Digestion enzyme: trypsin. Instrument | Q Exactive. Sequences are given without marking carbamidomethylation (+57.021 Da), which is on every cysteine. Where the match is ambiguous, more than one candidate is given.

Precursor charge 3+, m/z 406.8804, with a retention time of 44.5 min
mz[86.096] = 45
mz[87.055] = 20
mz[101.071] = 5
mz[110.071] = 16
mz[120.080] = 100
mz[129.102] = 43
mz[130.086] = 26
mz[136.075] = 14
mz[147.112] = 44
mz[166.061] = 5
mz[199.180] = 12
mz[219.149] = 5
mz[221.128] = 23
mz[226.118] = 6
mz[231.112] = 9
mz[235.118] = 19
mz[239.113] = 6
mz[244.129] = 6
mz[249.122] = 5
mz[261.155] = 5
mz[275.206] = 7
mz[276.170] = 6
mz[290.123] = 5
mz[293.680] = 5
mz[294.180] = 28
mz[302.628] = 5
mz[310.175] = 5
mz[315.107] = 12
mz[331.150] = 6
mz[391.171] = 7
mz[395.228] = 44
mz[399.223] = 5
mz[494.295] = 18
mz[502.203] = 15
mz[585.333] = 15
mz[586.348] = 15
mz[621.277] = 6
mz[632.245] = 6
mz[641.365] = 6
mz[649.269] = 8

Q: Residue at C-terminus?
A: Lysine, K.

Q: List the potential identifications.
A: NPHTQFVTFK - confident

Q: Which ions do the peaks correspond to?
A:
mz,ion
87.055,a1
101.071,immonium Q
110.071,immonium H
120.080,immonium F
129.102,y1-H2O
130.086,y1-NH3
147.112,y1
221.128,int. TF-CO
231.112,int. TF-H2O
235.118,int. PH
239.113,int. HT
249.122,int. TF
276.170,y2-H2O
294.180,y2
331.150,b3-H2O
395.228,y3
494.295,y4
641.365,y5

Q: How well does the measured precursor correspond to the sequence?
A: We calculate m/z 406.8804, so the error is +0.1 ppm.

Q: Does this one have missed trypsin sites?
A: No missed cleavages.

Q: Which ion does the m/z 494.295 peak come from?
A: m/z: 494.295 | Ion: y4 | Description: the last 4 residues (VTFK), charge 1+